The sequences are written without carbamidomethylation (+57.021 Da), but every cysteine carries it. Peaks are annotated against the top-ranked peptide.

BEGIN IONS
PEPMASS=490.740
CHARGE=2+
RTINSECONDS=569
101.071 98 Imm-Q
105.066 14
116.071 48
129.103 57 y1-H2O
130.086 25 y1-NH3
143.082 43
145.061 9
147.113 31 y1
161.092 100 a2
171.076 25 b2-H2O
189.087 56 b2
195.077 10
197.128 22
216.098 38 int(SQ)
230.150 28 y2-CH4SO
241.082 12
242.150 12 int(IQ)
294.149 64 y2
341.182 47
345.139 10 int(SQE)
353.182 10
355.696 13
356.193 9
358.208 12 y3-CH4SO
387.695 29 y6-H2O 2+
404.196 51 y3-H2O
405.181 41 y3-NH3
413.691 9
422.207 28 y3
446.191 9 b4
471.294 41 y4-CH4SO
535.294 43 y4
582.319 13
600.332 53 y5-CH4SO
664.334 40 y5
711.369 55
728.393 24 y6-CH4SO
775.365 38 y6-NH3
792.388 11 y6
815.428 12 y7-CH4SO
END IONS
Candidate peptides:
  TSQEIQM(ox)K | 0.50
  TSQELQM(ox)K | 0.50
These differ only by I and L, which have the same mass.
Measured neutral mass: 979.465 Da

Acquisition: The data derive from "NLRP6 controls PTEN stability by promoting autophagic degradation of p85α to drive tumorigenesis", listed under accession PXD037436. This sample is of Homo sapiens origin. The sample: treatment: Flag-p85α plasmid transfection; extract: anti-Flag immunoprecipitation, SDS-PAGE in-gel digest. Proteolysis: trypsin. Data were collected with HCD fragmentation on Q Exactive.